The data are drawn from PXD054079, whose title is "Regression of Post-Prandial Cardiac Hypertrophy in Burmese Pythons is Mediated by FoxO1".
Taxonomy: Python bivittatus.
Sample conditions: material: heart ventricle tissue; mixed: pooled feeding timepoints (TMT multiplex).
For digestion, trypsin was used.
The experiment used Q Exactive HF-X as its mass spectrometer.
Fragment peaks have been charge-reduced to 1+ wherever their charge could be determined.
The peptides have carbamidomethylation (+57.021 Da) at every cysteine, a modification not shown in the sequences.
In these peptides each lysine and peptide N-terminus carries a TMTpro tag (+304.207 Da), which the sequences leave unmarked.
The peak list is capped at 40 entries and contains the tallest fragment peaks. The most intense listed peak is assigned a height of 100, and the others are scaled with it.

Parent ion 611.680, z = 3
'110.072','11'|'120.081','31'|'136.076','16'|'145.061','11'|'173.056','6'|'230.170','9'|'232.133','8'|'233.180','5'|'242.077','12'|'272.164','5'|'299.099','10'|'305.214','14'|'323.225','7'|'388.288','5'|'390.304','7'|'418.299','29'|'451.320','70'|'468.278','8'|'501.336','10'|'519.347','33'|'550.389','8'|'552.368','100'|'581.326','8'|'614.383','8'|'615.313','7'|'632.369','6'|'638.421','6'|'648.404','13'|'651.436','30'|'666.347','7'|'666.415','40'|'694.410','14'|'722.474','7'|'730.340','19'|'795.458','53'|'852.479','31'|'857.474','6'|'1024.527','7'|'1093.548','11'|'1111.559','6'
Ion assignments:
y1 +K	451.320
y2 +T	552.368
y3 +V	651.436
y4 +A	722.474
b1 +I	418.299
b2 +T	519.347
b3 +F	666.415
b4 +E	795.458
b5 +G	852.479
b7 +N[Deamidated]G	1024.527
b8 +S	1111.559
b2-H2O	501.336
b3-H2O	648.404
b8-H2O	1093.548
a1	390.304
a3	638.421
internal GS	145.061
internal GN[Deamidated]	173.056
imm. F	120.081
cleaved tag	305.214
Peptide call: ITFEGN[Deamidated]GSAVTK, 0.95
Molecular formula: C69[13C]14H135N15[15N]4O26 | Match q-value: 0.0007 | Protein match: Sorbin and SH3 domain-containing protein 2 isoform X1 (SORBS2, A0A9F5MUI1) | Measured neutral mass: 1832.018 Da | Residues whose order the peaks leave open: N6-G7